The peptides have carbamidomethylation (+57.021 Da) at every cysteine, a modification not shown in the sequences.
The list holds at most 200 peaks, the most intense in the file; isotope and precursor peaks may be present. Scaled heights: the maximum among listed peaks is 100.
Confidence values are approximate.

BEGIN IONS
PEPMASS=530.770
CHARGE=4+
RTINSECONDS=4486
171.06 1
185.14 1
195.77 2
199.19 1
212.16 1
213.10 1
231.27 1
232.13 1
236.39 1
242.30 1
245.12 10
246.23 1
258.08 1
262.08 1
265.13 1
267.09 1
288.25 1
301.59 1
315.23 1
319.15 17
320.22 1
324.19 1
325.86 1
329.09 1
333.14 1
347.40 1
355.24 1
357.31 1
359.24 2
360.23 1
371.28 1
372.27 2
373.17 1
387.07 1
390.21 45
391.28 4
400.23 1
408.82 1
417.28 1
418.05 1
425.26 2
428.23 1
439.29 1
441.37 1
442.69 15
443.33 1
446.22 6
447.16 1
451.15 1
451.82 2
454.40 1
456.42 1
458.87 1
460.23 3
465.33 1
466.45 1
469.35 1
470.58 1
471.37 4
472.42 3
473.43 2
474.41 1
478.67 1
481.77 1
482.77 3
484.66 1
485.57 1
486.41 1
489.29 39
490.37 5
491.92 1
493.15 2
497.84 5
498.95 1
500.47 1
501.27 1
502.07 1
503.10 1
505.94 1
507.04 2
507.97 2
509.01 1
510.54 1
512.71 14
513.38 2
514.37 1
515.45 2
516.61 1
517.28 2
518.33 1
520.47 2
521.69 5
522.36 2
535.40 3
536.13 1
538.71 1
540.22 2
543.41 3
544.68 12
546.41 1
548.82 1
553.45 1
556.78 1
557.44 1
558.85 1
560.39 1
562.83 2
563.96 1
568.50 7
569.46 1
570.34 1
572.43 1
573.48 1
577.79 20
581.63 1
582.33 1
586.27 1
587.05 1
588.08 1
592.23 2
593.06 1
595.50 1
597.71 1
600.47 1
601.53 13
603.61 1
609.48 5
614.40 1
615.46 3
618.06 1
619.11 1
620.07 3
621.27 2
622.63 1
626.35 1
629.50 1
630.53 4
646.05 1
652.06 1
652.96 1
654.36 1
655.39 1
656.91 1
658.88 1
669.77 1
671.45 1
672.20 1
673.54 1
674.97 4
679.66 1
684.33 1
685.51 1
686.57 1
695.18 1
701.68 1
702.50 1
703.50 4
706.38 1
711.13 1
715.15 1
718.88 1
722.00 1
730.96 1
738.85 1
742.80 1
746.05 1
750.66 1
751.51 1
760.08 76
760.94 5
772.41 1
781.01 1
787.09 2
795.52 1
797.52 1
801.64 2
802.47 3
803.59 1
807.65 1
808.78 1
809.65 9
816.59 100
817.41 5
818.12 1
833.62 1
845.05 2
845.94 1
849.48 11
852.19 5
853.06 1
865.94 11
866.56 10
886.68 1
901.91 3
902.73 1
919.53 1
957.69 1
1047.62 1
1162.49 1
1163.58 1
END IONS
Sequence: FFNHEPFQDKDIIVASGR
Estimated confidence: very strong, 99%
PTMs: none
Elemental formula: C97H142N26O28
Intensity explained: 57%
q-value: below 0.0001
Protein's organism: Staphylococcus aureus
Neutral mass: 2119.051 Da
Order not fixed by the main ion series: N3-E5, Q8-D11, S16-R18
Labelled peaks: [(245.12, "y5 2+"), (319.15, "y3"), (372.27, "y4-H2O"), (373.17, "y4-H2O isotope"), (390.21, "y4"), (391.28, "y4 isotope"), (460.23, "b7 2+"), (482.77, "y13 3+"), (489.29, "y5"), (490.37, "y5 isotope"), (544.68, "b13 3+"), (577.79, "b14 3+"), (601.53, "y11 2+ or b15 3+"), (609.48, "y16 3+"), (674.97, "y12 2+"), (703.50, "b11 2+"), (760.08, "b12 2+"), (816.59, "b13 2+"), (865.94, "b14 2+")]

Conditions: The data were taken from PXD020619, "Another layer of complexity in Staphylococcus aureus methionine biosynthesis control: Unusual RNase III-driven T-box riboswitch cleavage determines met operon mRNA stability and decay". The sample was taken from Staphylococcus aureus subsp. aureus str. Newman. Sample details: strain: Newman; material: cells; medium: chemically defined medium without methionine; treatment: methionine addition after methionine deprivation; dose: 10 mM methionine; time: 240 min after methionine addition; method: Orbitrap Elite, label-free. Cleavage enzyme: trypsin. How were the ions fragmented? By CID. Low-resolution MS/MS; allow 0.5 m/z on fragment masses.